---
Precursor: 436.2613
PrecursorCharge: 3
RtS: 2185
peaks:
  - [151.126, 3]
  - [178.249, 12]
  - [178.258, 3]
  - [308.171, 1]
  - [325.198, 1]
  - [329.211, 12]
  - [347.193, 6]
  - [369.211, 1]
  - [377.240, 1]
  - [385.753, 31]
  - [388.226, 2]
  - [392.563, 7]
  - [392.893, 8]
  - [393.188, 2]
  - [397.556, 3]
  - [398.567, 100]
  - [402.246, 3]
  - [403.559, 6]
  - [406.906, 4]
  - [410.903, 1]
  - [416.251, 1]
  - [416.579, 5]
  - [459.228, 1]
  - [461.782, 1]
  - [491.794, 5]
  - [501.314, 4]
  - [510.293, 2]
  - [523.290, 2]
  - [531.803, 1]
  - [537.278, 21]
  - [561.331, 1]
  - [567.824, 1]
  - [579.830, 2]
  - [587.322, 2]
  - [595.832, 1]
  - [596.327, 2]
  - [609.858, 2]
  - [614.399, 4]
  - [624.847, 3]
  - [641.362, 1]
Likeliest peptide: APRPDRLVNRL (0.99)
PTMs: none; Formula: C56H99N21O15; Explained intensity: 31%; Bonds covered: 6 of 10; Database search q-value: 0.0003; Protein's organism: Homo sapiens; Measured neutral mass: 1305.762 Da; Order not shown by the fragments: A1-R3, P4-D5, R10-L11
Annotation: y3 = 402.246 | y4 = 501.314 | y5 = 614.399 | y6^2 = 385.753 | y8^2 = 491.794 | b3 = 325.198 | b5 = 537.278 | b6^2 = 347.193 | b9^2 = 510.293 | y6-NH3^2 = 377.240 | y9-NH3^2 = 561.331 | y10-NH3^2 = 609.858 | b3-NH3 = 308.171 | b10-NH3^2 = 579.830

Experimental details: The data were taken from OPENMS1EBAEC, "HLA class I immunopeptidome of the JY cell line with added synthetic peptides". Source organism: Homo sapiens. The sample: strain: JY cell line. The samples were not digested with a protease. Fragmentation was carried out by CID.